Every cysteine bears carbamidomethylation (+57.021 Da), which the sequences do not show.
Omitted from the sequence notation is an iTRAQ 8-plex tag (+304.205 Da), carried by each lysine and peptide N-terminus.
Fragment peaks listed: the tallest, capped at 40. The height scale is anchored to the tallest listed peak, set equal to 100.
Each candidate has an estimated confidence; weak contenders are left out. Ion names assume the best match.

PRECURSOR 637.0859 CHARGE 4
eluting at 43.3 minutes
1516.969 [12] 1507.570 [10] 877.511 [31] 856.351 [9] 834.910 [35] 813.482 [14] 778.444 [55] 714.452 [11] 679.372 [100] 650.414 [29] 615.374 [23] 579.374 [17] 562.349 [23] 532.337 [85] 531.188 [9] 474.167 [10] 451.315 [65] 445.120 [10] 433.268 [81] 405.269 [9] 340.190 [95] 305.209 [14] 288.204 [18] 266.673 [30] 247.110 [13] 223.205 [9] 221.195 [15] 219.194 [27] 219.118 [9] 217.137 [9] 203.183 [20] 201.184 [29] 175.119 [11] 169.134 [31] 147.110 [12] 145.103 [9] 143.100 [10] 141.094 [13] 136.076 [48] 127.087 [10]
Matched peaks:
mz,ion
451.315,y1
579.374,y2
650.414,y3
813.482,y4
834.910,y12²⁺
433.268,b1
532.337,b2
679.372,b3
778.444,b4
877.511,b5
562.349,y2-NH3
615.374,b3-CH4SO
714.452,b4-CH4SO
405.269,a1
219.118,internal-VM(ox)-CO
247.110,internal-VM(ox)
474.167,internal-PTCD
136.076,Imm-Y
305.209,whole tag
Candidates:
1) QVM(ox)VVPVGPTCDEYAQK	firm
Formula: C97[13C]14H181N27[15N]2O34S2
Monoisotopic mass: 2544.3178 Da
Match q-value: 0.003
Neutral mass: 2544.314 Da
Order not fixed by the main ion series: P6-E13

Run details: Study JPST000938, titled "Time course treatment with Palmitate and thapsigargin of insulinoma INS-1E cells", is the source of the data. Species sampled: Rattus rattus. Experimental condition: material: INS-1E insulinoma cells; strain: INS-1E. Protease for the digest: trypsin. Fragmentation: HCD; instrument: LTQ Orbitrap Velos.